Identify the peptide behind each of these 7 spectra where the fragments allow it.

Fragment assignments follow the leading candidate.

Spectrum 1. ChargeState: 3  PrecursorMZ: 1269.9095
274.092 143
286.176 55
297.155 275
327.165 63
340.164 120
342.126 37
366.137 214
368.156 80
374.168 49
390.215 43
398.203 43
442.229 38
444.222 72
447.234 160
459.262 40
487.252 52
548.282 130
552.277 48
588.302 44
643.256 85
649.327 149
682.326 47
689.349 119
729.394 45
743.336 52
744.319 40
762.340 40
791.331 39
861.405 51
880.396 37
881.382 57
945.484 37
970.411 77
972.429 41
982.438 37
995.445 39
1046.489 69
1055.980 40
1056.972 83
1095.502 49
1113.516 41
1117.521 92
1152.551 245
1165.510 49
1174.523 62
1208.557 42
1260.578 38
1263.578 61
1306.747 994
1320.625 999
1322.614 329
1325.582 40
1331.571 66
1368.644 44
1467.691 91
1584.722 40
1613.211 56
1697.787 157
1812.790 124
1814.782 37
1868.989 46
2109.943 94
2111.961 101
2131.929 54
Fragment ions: 390.215 is y3; 447.234 is y4; 548.282 is y5; 649.327 is y6; 880.396 is y8; 1055.980 is y20 2+; 286.176 is b3; 729.394 is b7; 1584.722 is b15; 1697.787 is b16
Putative peptide: LATPAQFSETVSAVC[Carbamidomethyl]LPSADEDFPAGMLC[Carbamidomethyl]ATTGWGK plus a sodium ion in place of a proton (+21.982 Da), site not determined - low

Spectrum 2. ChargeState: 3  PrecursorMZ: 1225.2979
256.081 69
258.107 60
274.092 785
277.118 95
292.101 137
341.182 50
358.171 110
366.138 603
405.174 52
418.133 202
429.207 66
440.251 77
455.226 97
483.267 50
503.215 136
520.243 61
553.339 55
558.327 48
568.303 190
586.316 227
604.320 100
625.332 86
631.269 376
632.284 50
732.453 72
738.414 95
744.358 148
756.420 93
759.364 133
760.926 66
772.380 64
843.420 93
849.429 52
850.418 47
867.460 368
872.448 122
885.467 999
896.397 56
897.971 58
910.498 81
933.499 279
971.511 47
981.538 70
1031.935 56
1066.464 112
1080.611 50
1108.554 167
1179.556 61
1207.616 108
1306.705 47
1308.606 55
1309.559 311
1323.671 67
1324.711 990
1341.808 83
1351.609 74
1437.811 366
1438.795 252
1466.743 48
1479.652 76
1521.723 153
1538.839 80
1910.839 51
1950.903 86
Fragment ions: 1306.705 is y11; 1466.743 is y12; 586.316 is b7; 756.420 is b9; 885.467 is b10; 1324.711 is b15; 1437.811 is b16; 1538.839 is b17; 341.182 is b4-H2O; 455.226 is b6-H2O; 568.303 is b7-H2O; 625.332 is b8-H2O; 738.414 is b9-H2O; 867.460 is b10-H2O; 1108.554 is b13-H2O; 1207.616 is b14-H2O; 558.327 is a7; 258.107 is int. EQ; 277.118 is int. EF; 358.171 is int. TQQ; 405.174 is int. FEQ; 429.207 is int. TQQA; 440.251 is int. PGSVV; 503.215 is int. PEFE; 631.269 is int. PEFEQ; 744.358 is int. PEFEQI
Putative peptide: IGTSGGIGLEPGSVVITQQAVNEC[Carbamidomethyl]FKPEFEQIVLG - low

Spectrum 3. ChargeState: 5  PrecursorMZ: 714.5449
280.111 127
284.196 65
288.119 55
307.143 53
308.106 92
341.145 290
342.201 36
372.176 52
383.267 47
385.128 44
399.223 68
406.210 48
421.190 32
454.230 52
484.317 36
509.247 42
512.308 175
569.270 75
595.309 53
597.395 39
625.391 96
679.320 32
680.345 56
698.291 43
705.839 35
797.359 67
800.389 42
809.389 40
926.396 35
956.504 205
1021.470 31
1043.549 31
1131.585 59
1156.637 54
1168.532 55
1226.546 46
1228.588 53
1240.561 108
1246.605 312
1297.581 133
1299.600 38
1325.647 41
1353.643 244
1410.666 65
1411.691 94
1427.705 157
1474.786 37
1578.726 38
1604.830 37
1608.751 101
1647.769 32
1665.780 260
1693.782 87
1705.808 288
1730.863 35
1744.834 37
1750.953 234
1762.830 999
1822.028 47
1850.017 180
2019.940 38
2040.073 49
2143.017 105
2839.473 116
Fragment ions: no assignments
Putative peptide: no peptide assigned

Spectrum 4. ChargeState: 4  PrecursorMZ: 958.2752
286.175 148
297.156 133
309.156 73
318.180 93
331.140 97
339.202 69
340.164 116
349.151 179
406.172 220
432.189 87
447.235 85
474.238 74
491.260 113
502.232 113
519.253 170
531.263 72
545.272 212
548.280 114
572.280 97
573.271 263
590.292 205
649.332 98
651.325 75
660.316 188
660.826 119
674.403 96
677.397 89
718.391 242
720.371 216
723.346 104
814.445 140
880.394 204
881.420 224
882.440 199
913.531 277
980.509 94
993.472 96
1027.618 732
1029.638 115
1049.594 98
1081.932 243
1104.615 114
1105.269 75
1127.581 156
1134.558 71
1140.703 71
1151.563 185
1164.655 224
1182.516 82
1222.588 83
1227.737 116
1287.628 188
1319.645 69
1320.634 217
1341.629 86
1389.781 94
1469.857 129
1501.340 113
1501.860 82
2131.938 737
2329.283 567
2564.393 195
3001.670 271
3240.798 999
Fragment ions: 1027.618 is y10; 1140.703 is y11; 1227.737 is y12; 1164.655 is y22 2+; 2564.393 is y24; 3001.670 is y28; 1501.340 is y28 2+; 3240.798 is y31; 1104.615 is y32 3+; 349.151 is b3; 406.172 is b4; 519.253 is b5; 590.292 is b6; 913.531 is y9-NH3; 331.140 is b3-H2O; 502.232 is b5-NH3; 572.280 is b6-H2O; 573.271 is b6-NH3; 491.260 is a5; 318.180 is int. FGL; 339.202 is int. PLQ; 340.164 is int. PNQ; 674.403 is int. PLQVHV
Putative peptide: NSFGLAPAAPLQVHVPLSPNQTVEISLPLNTVGSVLK and a sodium ion in place of a proton (+21.982 Da), position not fixed by the fragments - low

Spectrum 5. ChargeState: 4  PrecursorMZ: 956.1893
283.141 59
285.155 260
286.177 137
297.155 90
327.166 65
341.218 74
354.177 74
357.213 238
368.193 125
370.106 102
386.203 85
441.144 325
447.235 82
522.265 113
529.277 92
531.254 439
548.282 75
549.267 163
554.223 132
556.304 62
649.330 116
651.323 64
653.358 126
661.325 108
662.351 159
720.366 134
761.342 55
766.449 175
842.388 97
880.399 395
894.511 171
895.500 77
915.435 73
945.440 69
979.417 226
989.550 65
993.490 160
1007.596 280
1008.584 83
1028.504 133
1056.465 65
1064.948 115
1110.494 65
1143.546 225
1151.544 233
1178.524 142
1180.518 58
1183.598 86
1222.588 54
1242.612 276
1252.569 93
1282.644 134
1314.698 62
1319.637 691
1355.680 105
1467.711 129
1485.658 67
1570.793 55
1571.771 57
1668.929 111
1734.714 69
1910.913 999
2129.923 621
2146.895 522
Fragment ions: 447.235 is y4; 548.282 is y5; 649.330 is y6; 720.366 is y7; 880.399 is y8; 993.490 is y9; 1151.544 is y11; 1222.588 is y12; 1319.637 is y13; 1734.714 is y16; 2146.895 is y20; 286.177 is b3; 531.254 is y5-NH3; 651.323 is y13-H2O 2+; 1064.948 is y20-H2O 2+; 1028.504 is b10-H2O; 297.155 is int. PAQ; 327.166 is int. PAGT; 357.213 is int. VSAV
Putative peptide: LATPAQFSETVSAVC[Carbamidomethyl]LPTVDDDFPAGTLC[Carbamidomethyl]ATTGWGK with a calcium ion in place of two protons (+37.947 Da) (unlocalised) - low

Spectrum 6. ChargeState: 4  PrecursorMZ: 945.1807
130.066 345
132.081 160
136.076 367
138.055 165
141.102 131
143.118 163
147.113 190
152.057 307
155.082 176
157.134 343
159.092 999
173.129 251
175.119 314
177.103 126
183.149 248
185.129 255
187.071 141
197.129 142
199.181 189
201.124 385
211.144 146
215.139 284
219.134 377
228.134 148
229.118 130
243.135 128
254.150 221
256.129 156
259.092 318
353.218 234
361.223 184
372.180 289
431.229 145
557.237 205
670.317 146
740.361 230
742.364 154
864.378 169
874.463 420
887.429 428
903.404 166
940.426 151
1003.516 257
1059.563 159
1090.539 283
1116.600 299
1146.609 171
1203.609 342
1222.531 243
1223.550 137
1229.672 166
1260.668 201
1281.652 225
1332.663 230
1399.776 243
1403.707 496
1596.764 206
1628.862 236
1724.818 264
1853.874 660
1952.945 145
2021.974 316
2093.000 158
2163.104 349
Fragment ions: 219.134 is y2; 228.134 is b2; 740.361 is b6; 887.429 is b7; 1281.652 is b11; 1596.764 is b14; 1724.818 is b15; 1853.874 is b16; 1952.945 is b17; 201.124 is y2-H2O; 2021.974 is b18-H2O; 2093.000 is b19-H2O; 159.092 is immonium W
Putative peptide: NLHTHHFPSPLSNNQEVSAFGEDGEGDDLDLWTV - high
Mods: none; Monoisotopic mass: 3776.6979 Da; Protein: Stromal cell-derived factor 2-like protein 1 (Sdf2l1, Q9ESP1); Residues: 114-147; Specificity: one end was not made by the enzyme; Stretches of unproven order: N1-L2, H3-H6, P8-L11, S12-N14, S18-W32, T33-V34

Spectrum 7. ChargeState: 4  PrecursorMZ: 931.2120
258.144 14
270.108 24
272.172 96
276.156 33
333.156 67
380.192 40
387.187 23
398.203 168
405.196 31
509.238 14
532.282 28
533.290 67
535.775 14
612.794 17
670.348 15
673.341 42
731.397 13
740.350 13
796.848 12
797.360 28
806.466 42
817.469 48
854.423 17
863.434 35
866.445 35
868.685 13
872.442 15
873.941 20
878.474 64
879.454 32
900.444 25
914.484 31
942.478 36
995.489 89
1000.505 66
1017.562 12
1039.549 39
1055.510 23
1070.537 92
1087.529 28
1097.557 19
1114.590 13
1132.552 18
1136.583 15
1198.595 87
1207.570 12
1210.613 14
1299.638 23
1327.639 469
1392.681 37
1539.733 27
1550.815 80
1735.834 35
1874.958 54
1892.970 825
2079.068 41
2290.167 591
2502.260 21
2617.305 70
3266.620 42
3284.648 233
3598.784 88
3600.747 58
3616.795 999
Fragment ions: 276.156 is y2; 405.196 is y3; 533.290 is y4; 670.348 is y5; 872.442 is y7; 1000.505 is y8; 1087.529 is y9; 258.144 is y2-H2O; 387.187 is y3-H2O; 854.423 is y7-H2O
Putative peptide: FQPSRPTAQQEPDGK[GG]PASSPVIMASQTTHKEEK - high
Mods: a diglycine remnant of ubiquitin on K15; Monoisotopic mass: 3720.8166 Da; Protein: Coatomer subunit beta' (Copb2, O55029); Residues: 842-874; Specificity: one end was not made by the enzyme; Stretches of unproven order: F1-A24, E32-K33

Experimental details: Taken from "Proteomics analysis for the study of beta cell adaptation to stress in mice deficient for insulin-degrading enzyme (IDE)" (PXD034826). The sample comes from Mus musculus. enzyme=trypsin. The measurements were made on timsTOF. Note that fragments of known charge are reported as if singly charged.